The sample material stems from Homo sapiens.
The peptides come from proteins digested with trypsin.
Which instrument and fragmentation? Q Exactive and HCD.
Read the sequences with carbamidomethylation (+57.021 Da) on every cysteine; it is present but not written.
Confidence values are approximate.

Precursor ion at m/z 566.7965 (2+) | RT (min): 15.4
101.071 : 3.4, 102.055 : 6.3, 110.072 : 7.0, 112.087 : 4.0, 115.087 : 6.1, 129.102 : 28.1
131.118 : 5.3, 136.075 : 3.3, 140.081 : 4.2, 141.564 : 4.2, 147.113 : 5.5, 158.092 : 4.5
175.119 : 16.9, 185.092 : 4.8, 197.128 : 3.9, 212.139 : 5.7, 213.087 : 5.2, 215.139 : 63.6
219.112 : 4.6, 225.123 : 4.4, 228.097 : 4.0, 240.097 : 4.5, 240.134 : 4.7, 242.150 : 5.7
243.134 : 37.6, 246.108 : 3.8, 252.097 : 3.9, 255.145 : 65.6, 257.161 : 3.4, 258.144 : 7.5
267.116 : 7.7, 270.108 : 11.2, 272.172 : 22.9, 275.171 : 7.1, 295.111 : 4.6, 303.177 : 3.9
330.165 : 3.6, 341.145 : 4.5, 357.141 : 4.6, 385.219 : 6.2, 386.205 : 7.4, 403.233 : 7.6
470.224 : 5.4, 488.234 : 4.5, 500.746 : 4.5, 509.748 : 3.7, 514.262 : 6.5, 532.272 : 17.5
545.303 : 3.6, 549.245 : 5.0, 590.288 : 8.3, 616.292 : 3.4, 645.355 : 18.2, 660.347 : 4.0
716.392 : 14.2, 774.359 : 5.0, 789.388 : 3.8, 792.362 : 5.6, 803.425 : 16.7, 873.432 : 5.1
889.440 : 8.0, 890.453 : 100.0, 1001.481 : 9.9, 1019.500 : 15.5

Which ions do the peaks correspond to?
147.11,y1
275.17,y2
403.23,y3
532.27,y4
645.36,y5
716.39,y6
803.43,y7
890.45,y8
1019.50,y9
243.13,b2
330.17,b3
488.23,b5
129.10,y1-H2O
257.16,y2-H2O
258.14,y2-NH3
385.22,y3-H2O
386.21,y3-NH3
514.26,y4-H2O
873.43,y8-NH3
1001.48,y9-H2O
225.12,b2-H2O
470.22,b5-H2O
215.14,a2
228.10,SSA-H2O internal
246.11,SSA internal
101.07,imm Q
102.06,imm E

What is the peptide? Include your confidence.
1) LESSALEQQK (99%)